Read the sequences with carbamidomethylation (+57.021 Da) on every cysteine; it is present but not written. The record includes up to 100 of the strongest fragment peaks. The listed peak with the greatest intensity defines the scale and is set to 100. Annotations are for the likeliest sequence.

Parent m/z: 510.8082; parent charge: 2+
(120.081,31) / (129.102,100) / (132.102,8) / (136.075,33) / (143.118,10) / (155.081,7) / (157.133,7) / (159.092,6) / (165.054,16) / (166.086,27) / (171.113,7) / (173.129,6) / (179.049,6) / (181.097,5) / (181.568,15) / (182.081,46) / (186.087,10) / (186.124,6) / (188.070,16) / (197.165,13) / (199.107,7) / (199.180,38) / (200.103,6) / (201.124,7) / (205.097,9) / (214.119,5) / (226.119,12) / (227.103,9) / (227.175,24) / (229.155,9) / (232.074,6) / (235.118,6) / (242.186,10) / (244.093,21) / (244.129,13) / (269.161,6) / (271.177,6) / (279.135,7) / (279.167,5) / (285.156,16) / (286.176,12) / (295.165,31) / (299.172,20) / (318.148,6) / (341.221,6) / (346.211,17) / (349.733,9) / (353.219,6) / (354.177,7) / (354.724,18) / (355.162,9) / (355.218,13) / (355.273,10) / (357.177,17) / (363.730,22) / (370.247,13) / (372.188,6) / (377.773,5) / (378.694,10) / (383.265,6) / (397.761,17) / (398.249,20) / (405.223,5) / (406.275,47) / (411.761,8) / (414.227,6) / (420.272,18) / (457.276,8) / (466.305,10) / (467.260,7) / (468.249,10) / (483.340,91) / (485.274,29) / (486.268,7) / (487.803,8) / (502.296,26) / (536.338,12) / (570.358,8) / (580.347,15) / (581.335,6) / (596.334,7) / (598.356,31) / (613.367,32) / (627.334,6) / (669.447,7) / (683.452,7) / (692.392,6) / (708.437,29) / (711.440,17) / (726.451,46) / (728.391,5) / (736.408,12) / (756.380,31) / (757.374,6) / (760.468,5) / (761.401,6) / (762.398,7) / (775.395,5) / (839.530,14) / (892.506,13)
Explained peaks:
mz,ion
136.075,Y immonium
182.081,y1
226.119,b2-H2O
227.103,b2-NH3
244.129,b2
295.165,y2
354.177,b3-H2O
354.724,b6-H2O^2+
355.162,b3-NH3
355.218,b6-NH3^2+
355.273,internal LKL
357.177,internal DQL
363.730,b6^2+
370.247,internal QLK
372.188,b3
411.761,b7-NH3^2+
420.272,b7^2+
457.276,a4
467.260,b4-H2O
468.249,b4-NH3
485.274,b4
502.296,precursor-NH3^2+
613.367,b5
708.437,b6-H2O
726.451,b6
760.468,y6-NH3
839.530,b7
892.506,y7
Peptide call: KDQLKLLY
Confidence: high
PTMs: none; Formula: C48H81N11O13; Theoretical neutral mass: 1019.6015 Da; Precursor mass error: +0.3 ppm; Intensity explained: 34%; Taxon: Homo sapiens; Neutral mass: 1019.602 Da

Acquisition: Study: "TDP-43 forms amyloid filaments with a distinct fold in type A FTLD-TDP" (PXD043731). This one is from Homo sapiens. Protease used: chymotrypsin. Precursors were fragmented using HCD; instrument: Orbitrap Eclipse.